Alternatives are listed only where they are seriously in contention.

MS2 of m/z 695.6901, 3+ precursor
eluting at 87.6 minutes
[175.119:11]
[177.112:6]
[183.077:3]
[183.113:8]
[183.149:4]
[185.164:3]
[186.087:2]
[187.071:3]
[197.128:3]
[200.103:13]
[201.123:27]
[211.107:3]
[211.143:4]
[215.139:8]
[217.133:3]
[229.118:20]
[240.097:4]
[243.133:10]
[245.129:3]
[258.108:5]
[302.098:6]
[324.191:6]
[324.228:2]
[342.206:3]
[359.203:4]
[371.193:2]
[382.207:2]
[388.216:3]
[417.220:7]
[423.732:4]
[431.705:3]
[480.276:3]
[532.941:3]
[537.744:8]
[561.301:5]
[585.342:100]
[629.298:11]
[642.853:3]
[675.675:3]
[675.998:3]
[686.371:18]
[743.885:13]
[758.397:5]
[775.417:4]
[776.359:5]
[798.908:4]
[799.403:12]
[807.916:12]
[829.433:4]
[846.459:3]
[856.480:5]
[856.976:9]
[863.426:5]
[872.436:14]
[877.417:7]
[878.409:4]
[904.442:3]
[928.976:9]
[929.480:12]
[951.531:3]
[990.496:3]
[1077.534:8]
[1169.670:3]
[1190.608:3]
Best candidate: EVLEQDSDPLLAPYRPSR - 99%
Precursor error: -2.6 ppm
Backbone bonds with an ion: 12 of 17
Protein: Fructosyl-amino acid oxidase, putative (SPO1303, Q5LTV9)
Protein positions: 333-350
Organism: Ruegeria pomeroyi
Precursor neutral mass: 2084.048 Da
Order not shown by the fragments: E1-V2, P9-L10, P13-R15, P16-S17
Fragment matches:
y1 175.12
y3 359.20
y6 775.42
y6++ 388.22
y7 846.46
y7++ 423.73
y8++ 480.28
y10 1169.67
y10++ 585.34
y11++ 642.85
y12++ 686.37
y13++ 743.89
y14++ 807.92
y15++ 872.44
y16++ 928.98
b2 229.12
y6-NH3 758.40
y7-NH3 829.43
y14-H2O++ 798.91
y14-NH3++ 799.40
y15-H2O++ 863.43
b2-H2O 211.11
b3-H2O 324.19
a2 201.12
int PL-CO 183.15
int PL 211.14
int LE-CO 215.14
int EQ-H2O 240.10
int LE 243.13
int EQ 258.11
int PLL 324.23
int LEQ 371.19
y16++ 13C 929.48
Apparently also in the isolation window: AQISLTFPDGNAR (2+, m/z 695.36): b2 200.10, y4 417.22, y6 629.30, y8 877.42, y9 990.50, y10 1077.53, y11 1190.61

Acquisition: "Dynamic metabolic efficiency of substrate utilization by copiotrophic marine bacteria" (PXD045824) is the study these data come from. The study's record names Alteromonas macleodii and Ruegeria pomeroyi DSS-3. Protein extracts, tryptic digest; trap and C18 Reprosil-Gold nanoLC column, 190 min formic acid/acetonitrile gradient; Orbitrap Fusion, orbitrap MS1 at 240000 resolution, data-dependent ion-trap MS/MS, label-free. Conditions of this sample: strain: DSS-3; material: cells; medium: acetate. The proteins were cleaved with trypsin. Measurements were performed with Orbitrap Fusion as the instrument.